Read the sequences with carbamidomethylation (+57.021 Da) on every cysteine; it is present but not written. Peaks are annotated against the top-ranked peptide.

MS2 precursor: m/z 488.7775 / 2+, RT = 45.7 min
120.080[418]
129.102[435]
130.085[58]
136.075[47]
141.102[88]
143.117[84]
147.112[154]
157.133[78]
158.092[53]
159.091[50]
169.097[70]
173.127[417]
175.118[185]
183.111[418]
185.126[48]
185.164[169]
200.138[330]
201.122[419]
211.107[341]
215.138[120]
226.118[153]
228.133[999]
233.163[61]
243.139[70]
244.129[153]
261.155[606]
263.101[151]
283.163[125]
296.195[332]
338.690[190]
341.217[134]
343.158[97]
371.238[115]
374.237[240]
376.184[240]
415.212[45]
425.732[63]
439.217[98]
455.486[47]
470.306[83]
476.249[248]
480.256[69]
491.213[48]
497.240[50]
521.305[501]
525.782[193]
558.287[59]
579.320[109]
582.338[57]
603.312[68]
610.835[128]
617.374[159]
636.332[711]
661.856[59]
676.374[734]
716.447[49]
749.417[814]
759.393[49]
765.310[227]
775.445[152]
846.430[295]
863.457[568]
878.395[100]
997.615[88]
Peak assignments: 147.112 -> y1 +K | 261.155 -> y2 +N | 374.237 -> y3 +L | 521.305 -> y4 +F | 636.332 -> y5 +D | 749.417 -> y6 +I | 863.457 -> y7 +N | 228.133 -> b2 +LN | 341.217 -> b3 +I | 603.312 -> b5 +DF | 129.102 -> y1-H2O | 130.085 -> y1-NH3 | 244.129 -> y2-NH3 | 846.430 -> y7-NH3 | 211.107 -> b2-NH3 | 439.217 -> b4-NH3 | 200.138 -> a2 | 480.256 -> p-NH3++ | 263.101 -> internal DF | 343.158 -> internal NID | 376.184 -> internal IDF | 120.080 -> immonium F
Matches:
1) LNIDFLNK (prob. 99%)
Modified residues: none; Mass error: +1.6 ppm; Backbone bonds with an ion: 7 of 7; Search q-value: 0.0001; Protein: V-type proton ATPase subunit C (vha-11, Q9XXU9); Organism: Caenorhabditis elegans; Neutral mass: 975.540 Da; Order not shown by the fragments: none

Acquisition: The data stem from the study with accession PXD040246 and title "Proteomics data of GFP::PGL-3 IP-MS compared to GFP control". Biological source: Caenorhabditis elegans. Protein digestion was performed with trypsin. The instrument in this experiment was Orbitrap Exploris 480; ions were fragmented by HCD.